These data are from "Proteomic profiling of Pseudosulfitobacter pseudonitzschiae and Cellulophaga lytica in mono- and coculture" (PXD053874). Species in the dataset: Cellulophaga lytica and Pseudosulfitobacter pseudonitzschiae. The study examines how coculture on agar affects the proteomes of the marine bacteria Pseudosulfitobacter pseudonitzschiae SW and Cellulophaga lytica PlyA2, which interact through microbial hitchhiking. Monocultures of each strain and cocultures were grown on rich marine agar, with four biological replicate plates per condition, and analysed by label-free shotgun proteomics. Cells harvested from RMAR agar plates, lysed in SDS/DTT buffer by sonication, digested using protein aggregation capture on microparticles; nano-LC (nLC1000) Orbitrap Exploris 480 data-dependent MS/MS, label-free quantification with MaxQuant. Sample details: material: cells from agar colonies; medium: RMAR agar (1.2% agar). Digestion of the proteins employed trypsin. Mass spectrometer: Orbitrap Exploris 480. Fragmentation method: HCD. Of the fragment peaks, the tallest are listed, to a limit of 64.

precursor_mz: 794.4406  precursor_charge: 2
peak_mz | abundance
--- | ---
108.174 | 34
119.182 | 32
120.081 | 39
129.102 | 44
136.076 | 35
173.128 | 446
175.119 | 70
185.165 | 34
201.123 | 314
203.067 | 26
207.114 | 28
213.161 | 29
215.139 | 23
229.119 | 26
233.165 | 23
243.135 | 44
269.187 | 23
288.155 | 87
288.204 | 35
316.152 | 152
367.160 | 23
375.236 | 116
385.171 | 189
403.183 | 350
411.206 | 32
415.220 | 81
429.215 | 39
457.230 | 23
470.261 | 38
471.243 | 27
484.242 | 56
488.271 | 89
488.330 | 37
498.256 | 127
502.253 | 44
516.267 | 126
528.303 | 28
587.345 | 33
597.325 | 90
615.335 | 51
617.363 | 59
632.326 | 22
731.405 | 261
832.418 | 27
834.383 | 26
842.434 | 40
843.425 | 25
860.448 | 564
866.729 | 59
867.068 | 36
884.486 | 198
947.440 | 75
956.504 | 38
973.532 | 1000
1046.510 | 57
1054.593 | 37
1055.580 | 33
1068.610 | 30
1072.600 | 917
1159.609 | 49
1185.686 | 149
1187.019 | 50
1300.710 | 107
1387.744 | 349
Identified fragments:
m/z 175.119: y1 +R
m/z 288.204: y2 +L
m/z 375.236: y3 +S
m/z 617.363: y5 +EL
m/z 731.405: y6 +N
m/z 860.448: y7 +E
m/z 973.532: y8 +L
m/z 1072.600: y9 +V
m/z 1185.686: y10 +I
m/z 1300.710: y11 +D
m/z 1387.744: y12 +S
m/z 201.123: b2 +SI
m/z 288.155: b3 +S
m/z 403.183: b4 +D
m/z 516.267: b5 +I
m/z 615.335: b6 +V
m/z 842.434: y7-H2O
m/z 843.425: y7-NH3
m/z 956.504: y8-NH3
m/z 1054.593: y9-H2O
m/z 1055.580: y9-NH3
m/z 385.171: b4-H2O
m/z 498.256: b5-H2O
m/z 597.325: b6-H2O
m/z 173.128: a2
m/z 488.271: a5
m/z 185.165: internal IV-CO
m/z 203.067: internal SD
m/z 213.161: internal IV
m/z 215.139: internal LE-CO
m/z 229.119: internal DI
m/z 243.135: internal LE
m/z 316.152: internal ISD
m/z 415.220: internal SDIV
Top hit: SISDIVLENELSLR, 90%
PTMs: none
Precursor mass error: +9.5 ppm
Matched intensity: 83%
Cleavages seen: 11 of 13
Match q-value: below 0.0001
Taxon: Cellulophaga lytica
Precursor neutral mass: 1586.867 Da
Apparently also in the isolation window: EWLLVDAEGETLGR/2 at m/z 794.41, with b3 429.215, y8 832.418, y9 947.440, y10 1046.510